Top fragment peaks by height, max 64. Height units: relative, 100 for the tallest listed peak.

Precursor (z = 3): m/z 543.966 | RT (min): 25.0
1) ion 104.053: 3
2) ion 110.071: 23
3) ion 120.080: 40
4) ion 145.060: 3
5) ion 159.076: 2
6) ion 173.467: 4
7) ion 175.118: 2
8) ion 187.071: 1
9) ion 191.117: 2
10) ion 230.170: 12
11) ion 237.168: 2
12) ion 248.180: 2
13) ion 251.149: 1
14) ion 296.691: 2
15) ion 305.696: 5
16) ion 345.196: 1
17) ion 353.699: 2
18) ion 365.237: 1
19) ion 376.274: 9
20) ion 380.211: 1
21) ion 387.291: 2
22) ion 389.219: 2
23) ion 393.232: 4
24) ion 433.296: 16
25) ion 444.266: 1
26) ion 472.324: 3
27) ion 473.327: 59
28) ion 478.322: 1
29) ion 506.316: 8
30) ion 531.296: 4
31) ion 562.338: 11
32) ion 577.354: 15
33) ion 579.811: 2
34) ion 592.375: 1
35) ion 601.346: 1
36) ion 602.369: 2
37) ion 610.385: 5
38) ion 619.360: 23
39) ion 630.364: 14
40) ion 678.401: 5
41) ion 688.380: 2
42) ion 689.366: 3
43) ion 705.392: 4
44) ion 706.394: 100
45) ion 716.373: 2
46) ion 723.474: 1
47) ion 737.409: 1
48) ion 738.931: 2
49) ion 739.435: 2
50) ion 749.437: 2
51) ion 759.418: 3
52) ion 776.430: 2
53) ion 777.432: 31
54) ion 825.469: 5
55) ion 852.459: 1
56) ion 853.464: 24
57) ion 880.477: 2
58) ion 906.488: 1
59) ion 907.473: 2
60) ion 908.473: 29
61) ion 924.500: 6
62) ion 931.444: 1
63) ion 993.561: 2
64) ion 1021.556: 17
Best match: (+229.16)-YLAEFASGE(+57.02)K(+229.16) (probable)
Chemical formula: C69[13C]8H118N14[15N]2O22
Explained intensity: 58%
Cleavages seen: 9 of 9
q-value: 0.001
Protein: 14-3-3 domain-containing protein (CTHT_0054160, G0SBN0)
Species: Chaetomium thermophilum
Observed mass: 1628.876 Da
Ions assigned: 120.080 = F immonium | 145.060 = int(SG) | 159.076 = int(AS) | 230.170 = tag ion | 353.699 = y4++ | 365.237 = a1+ | 376.274 = y1+ | 380.211 = y5-H2O++ | 389.219 = y5++ | 393.232 = b1+ | 478.322 = a2+ | 506.316 = b2+ | 562.338 = y2+ | 577.354 = b3+ | 601.346 = y3-H2O+ | 619.360 = y3+ | 678.401 = a4+ | 688.380 = b4-H2O+ | 689.366 = y4-NH3+ | 706.394 = b4+ | 759.418 = y5-H2O+ | 777.432 = y5+ | 825.469 = a5+ | 853.464 = b5+ | 906.488 = b6-H2O+ | 907.473 = y6-NH3+ | 924.500 = b6+

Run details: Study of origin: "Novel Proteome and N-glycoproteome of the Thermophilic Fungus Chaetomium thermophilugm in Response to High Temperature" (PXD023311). The biological material was derived from Thermochaetoides thermophila. The sample: strain: CGMCC 3.17990; material: mycelium; medium: CCM medium; time: 3 days growth; temperature: 30, 50 and 55 °C mixed in one TMT set; fraction: 18. enzyme=trypsin. Measured on Q Exactive Plus (HCD).